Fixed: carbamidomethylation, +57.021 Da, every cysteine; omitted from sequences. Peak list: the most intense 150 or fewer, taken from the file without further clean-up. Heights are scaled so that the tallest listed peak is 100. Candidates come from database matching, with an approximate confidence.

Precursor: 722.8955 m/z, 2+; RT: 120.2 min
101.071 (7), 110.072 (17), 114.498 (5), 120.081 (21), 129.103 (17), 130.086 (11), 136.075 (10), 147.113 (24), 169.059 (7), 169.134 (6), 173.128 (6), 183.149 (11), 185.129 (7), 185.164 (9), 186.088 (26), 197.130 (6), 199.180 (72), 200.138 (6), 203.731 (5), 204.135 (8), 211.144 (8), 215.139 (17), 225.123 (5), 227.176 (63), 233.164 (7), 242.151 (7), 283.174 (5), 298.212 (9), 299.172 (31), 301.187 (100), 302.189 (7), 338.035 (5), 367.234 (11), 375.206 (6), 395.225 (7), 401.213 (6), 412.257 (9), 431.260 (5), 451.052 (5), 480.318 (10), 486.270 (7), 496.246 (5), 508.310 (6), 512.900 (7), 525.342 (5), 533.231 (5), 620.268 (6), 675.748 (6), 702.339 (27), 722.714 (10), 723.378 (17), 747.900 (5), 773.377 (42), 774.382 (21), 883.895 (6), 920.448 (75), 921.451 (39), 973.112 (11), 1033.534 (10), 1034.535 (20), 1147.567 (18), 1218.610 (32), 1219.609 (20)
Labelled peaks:
147.113 y1
204.135 y2
301.187 y3
486.270 y5
702.339 y7
773.377 y8
920.448 y9
1033.534 y10
1147.567 y11
1218.610 y12
227.176 b2
298.212 b3
412.257 b4
525.342 b5
129.103 y1-H2O
130.086 y1-NH3
395.225 b4-NH3
508.310 b5-NH3
199.180 a2
185.129 int(LA)
186.088 int(AN)
299.172 int(LAN)
375.206 int(NLF)
101.071 imm Q
120.081 imm F
302.189 y3 iso1
774.382 y8 iso1
921.451 y9 iso1
1219.609 y12 iso1
Best hit: LLANLFASEGQPGK, very high, 99%
Modifications: none
Mass error: +3.0 ppm
Intensity explained: 72%
Backbone bonds with an ion: 10 of 13
Protein: Ester hydrolase C11orf54 (C11orf54, Q9H0W9)
Residues: 156-169
Organism: Homo sapiens
Neutral mass: 1443.776 Da
Residues the ladder does not order: S8-E9, G10-Q11

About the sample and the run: Source species: Homo sapiens. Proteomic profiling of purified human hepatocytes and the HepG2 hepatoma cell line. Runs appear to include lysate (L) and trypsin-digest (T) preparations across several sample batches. The sample: method: Q Exactive, LC-MS/MS. The peptide ions were fragmented by HCD.